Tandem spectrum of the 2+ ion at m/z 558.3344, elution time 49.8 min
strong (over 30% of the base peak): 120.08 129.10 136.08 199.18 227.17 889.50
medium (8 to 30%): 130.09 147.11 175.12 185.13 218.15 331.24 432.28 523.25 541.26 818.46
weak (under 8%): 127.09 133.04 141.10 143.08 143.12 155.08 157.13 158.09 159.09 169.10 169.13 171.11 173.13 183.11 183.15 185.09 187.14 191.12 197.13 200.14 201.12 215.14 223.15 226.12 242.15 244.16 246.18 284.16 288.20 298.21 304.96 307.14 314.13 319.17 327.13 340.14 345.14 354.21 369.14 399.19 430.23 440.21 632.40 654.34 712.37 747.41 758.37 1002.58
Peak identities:
m/z 129.10: y1-H2O
m/z 130.09: y1-NH3
m/z 143.08: int. AA
m/z 147.11: y1
m/z 157.13: int. IA-CO
m/z 185.13: int. IA
m/z 187.14: int. IT-CO
m/z 197.13: int. IT-H2O
m/z 199.18: a2
m/z 200.14: y2-H2O
m/z 201.12: y2-NH3
m/z 215.14: int. IT
m/z 218.15: y2
m/z 227.17: b2
m/z 298.21: b3
m/z 331.24: y3
m/z 345.14: int. AAN(+0.98)S
m/z 432.28: y4
m/z 632.40: y6
m/z 747.41: y7
m/z 818.46: y8
m/z 889.50: y9
m/z 1002.58: y10
First choice: IIAAN(+0.98)SITLAK - 99%
Formula: C50H90N12O16
Theoretical neutral mass: 1114.6598 Da
Error: -5.0 ppm
Share of listed intensity explained: 57%
Precursor neutral mass: 1114.654 Da
Order taken from the database: S6-I7

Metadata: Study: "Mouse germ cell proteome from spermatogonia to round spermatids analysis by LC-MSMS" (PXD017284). Sample from Mus musculus. Sample conditions: material: male germ cells; fraction: fraction 4. enzyme=trypsin. The mass spectrometer used was Q Exactive HF, with HCD as the fragmentation method.